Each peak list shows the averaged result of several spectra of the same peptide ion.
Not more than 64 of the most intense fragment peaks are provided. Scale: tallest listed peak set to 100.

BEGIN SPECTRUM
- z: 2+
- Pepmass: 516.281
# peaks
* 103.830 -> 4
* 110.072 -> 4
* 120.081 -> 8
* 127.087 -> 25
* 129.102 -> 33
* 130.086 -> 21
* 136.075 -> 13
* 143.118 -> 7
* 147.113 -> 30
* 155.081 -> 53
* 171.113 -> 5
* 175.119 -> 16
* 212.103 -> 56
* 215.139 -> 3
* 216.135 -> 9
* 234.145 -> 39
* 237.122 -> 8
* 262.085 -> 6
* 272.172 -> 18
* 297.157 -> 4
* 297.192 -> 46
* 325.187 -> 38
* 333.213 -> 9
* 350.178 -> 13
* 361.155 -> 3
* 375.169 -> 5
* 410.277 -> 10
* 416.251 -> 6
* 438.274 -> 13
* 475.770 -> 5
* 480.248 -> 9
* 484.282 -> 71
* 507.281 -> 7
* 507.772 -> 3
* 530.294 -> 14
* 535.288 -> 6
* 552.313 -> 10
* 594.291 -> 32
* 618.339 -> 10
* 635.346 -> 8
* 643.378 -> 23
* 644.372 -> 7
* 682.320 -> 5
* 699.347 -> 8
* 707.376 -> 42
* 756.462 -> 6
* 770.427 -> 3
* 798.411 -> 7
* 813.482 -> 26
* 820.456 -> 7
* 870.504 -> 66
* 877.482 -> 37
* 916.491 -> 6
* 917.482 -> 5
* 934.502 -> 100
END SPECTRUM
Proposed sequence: PGGLLNM[+15.9949]VSK 0.99
Elemental formula: C44H78N12O14S
Protein: Ferrichrome outer membrane transporter/phage receptor (fhuA, P06971)
Location: 178-187
Stretches of unproven order: none
Interpreted peaks: y1 at 147.113; y2 at 234.145; y3 at 333.213; y4 at 480.248; y5 at 594.291; y6 at 707.376; y7 at 820.456; y8 at 877.482; y9 at 934.502; b2 at 155.081; b3 at 212.103; b4 at 325.187; b5 at 438.274; b6 at 552.313; b7 at 699.347; b8 at 798.411; y1-H2O at 129.102; y1-NH3 at 130.086; y2-H2O at 216.135; y4-CH4SO at 416.251; y5-CH4SO at 530.294; y6-CH4SO at 643.378; y7-CH4SO at 756.462; y8-CH4SO at 813.482; y9-CH4SO at 870.504; y9-H2O at 916.491; y9-NH3 at 917.482; b6-NH3 at 535.288; b7-CH4SO at 635.346; b7-NH3 at 682.320; a2 at 127.087; a4 at 297.192; a5 at 410.277; a8 at 770.427; prec-CH4SO 2+ at 484.282; prec-H2O 2+ at 507.281; prec-NH3 2+ at 507.772; int GL-CO at 143.118; int GL at 171.113; int NM[+15.9949] at 262.085; int NM[+15.9949]V at 361.155; int LNM[+15.9949] at 375.169; y6-CH4SO isotope at 644.372

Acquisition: The sample material stems from Escherichia coli. Fragmentation: HCD.